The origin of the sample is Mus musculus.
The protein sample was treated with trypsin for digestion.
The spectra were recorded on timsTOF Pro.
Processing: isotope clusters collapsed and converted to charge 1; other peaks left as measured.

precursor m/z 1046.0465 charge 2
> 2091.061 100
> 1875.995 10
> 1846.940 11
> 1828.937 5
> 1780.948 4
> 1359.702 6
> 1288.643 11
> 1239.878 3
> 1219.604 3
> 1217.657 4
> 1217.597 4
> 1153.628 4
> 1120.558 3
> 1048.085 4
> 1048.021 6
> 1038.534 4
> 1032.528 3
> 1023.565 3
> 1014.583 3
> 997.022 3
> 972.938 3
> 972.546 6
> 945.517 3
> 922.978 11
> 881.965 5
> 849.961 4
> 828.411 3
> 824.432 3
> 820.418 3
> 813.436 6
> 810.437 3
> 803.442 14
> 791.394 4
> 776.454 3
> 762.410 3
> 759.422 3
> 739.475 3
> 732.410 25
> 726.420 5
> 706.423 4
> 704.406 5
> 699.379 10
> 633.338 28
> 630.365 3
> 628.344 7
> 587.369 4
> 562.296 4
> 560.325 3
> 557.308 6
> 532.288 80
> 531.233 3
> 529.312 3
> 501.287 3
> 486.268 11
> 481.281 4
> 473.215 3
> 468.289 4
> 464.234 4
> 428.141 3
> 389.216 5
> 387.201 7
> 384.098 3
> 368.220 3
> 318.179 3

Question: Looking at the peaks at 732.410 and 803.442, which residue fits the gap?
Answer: Spacing 71.032 -> alanine (A), residue mass 71.037.

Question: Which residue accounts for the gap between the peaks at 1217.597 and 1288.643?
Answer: Spacing 71.046 -> alanine (A), residue mass 71.037.

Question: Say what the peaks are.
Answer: y4 532.29; y6 +NI 759.42; y8 +C[Carbamidomethyl]I 1032.53; y10 +AN 1217.60; y11 +A 1288.64; y12 +A 1359.70; y17++ 922.98; b5 562.30; b6 +A 633.34; b7 +V 732.41; b8 +A 803.44; b10 +AA 945.52; b12 +NC[Carbamidomethyl] 1219.60; y4-CH4SO 468.29; y5-NH3 628.34; y17-CH4SO 1780.95; a7 704.41; PFAA internal 387.20; FAAV internal 389.22; PFAAV internal 486.27; PFAAVA internal 557.31

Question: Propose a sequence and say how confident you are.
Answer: FVPFAAVAAANC[Carbamidomethyl]INIPLM[Oxidation]R - 99%

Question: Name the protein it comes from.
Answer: Sideroflexin-1 (Sfxn1, Q99JR1), residues 179 to 197; it is shared, with other genes numbering 1.

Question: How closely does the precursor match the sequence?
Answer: The theoretical m/z is 1046.0475, which gives an error of -1.0 ppm.

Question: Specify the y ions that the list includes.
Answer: y4, y6, y8, y10, y11, y12 and y17.